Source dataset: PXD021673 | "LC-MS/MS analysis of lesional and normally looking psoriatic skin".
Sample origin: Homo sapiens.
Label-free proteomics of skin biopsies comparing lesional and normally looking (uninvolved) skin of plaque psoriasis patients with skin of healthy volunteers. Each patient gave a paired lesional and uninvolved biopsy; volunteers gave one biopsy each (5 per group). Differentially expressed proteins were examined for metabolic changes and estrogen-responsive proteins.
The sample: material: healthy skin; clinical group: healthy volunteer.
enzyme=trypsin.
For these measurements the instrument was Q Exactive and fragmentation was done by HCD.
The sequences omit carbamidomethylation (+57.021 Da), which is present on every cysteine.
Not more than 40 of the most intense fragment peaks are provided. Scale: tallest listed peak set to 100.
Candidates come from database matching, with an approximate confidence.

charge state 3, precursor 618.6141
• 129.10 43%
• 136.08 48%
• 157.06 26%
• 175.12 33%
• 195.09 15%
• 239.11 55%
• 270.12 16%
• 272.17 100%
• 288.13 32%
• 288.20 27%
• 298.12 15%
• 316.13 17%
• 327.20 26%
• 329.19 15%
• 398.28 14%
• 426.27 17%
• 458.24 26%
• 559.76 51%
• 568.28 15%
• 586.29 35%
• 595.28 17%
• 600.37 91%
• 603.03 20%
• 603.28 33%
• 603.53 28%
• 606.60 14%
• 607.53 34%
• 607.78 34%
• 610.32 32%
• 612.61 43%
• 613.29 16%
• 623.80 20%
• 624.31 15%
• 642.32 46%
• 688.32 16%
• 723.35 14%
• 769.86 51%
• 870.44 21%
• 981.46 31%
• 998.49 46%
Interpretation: EWYEKHGNSHQGEPR (0.99)
Explained intensity: 45% | Bonds covered: 10 of 14 | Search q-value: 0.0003 | Source protein: Keratin, type I cytoskeletal 10 (KRT10, P13645) | Precursor neutral mass: 1852.820 Da | Residues whose order the peaks leave open: E1-W2, G7-S9, G12-E13
Peak assignments: 272.17 (y(2)), 769.86 (y(13)^2+), 559.76 (y(10)^2+), 136.08 (imm(Y)), 612.61 (p-18^3+), 586.29 (y(5)), 175.12 (y(1)), 288.13 (a(2)), 981.46 (y(9)), 458.24 (y(4)), 623.80 (y(11)^2+), 316.13 (b(2)), 688.32 (y(12)^2+), 195.09 (HG internal), 298.12 (b(2)-18), 568.28 (y(5)-18), 723.35 (y(6))